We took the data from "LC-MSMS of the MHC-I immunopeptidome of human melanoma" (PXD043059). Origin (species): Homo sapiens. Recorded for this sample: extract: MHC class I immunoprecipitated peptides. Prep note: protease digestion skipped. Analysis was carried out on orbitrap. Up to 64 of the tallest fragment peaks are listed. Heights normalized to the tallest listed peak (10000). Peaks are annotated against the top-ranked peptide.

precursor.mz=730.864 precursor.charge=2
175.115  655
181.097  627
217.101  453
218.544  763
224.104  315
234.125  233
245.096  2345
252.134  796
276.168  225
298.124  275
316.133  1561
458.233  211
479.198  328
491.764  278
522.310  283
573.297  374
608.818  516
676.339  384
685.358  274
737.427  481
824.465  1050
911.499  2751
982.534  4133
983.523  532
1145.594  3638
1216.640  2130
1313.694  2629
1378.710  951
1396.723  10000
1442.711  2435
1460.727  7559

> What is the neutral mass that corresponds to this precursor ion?
By the relation M = (m/z − 1.00728) × 2, M is 1459.713 Da.

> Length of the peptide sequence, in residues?
13 residues.

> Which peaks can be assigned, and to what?
175.115: y1 +R
276.168: y2 +T
522.310: y4 +FV
737.427: y6 +SK
824.465: y7 +S
911.499: y8 +S
982.534: y9 +A
491.764: y9^2
1145.594: y10 +Y
573.297: y10^2
1216.640: y11 +A
608.818: y11^2
1313.694: y12 +P
245.096: b2 +M[Oxidation]P
316.133: b3 +A
479.198: b4 +Y
181.097: b2-CH4SO
252.134: b3-CH4SO
298.124: b3-H2O
217.101: a2
1460.727: prec

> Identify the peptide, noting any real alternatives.
M[Oxidation]PAYASSSKFVTR
P(correct): 0.99

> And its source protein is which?
Immunoglobulin mu Fc receptor (FCMR, O60667), residues 150 to 162.

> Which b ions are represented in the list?
b2, b3 and b4.

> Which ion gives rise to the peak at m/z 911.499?
The identity of the m/z 911.499 peak is y8: the last 8 residues (SSSKFVTR), charge 1+.

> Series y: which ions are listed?
y1, y2, y4, y6, y7, y8, y9, y10, y11 and y12.